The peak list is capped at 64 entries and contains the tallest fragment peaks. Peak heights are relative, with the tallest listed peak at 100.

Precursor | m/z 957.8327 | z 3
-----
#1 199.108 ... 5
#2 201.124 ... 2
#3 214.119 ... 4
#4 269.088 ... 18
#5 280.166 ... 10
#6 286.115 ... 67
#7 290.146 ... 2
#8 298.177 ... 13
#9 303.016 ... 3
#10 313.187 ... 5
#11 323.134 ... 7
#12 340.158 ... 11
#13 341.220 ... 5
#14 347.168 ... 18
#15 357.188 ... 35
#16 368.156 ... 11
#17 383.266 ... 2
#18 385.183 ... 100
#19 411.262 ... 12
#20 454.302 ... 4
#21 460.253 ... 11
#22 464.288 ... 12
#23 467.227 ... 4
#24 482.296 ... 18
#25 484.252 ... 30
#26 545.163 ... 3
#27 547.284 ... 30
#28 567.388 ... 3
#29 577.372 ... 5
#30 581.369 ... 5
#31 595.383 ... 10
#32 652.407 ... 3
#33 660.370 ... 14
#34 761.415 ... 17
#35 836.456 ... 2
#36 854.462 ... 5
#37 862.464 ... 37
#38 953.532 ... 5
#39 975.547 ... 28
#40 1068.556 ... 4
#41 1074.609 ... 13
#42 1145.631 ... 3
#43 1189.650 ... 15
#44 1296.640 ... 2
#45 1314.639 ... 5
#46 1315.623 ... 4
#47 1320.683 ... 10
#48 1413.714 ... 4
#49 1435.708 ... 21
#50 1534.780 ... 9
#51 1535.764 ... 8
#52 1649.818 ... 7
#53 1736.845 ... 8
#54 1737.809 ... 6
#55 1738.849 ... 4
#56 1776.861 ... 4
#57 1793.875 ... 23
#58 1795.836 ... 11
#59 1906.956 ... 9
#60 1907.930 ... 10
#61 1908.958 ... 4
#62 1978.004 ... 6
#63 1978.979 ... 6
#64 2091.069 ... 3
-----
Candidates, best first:
1. (+43.01)-QNVVPTVLALGSDVDMDVLTTLSLGDR: 0.99
Precursor error: +2.3 ppm
Protein match: Collagen alpha-2(VI) chain (COL6A2, P12110)
Organism: Homo sapiens
Neutral mass: 2870.476 Da
Residues the ladder does not order: Q1-N2, P5-V7, L8-A9, D26-R27
Fragment assignments:
385.183	b3
286.115	b2
862.464	y8
357.188	a3
547.284	y5
484.252	b4
975.547	y9
1793.875	y17
1435.708	y13
347.168	y3
269.088	b2-NH3
482.296	int(PTVLA)
761.415	y7
1189.650	y11
660.370	y6
298.177	int(VPT)
1074.609	y10
411.262	int(PTVL)
460.253	y4
368.156	b3-NH3
280.166	int(VPT-H2O)
1320.683	y12
595.383	int(PTVLAL)
1906.956	y18
1534.780	y14
1736.845	y16
1649.818	y15
313.187	int(NVV)
199.108	int(PT)
214.119	int(NV)
467.227	b4-NH3
2091.069	y20
201.124	int(TV)
290.146	y2

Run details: The material is from Homo sapiens. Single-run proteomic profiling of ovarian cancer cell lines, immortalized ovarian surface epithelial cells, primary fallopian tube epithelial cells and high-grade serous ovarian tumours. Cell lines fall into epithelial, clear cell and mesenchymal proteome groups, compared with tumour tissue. Enzymatic digestion was performed using trypsin. How were the ions fragmented? By HCD.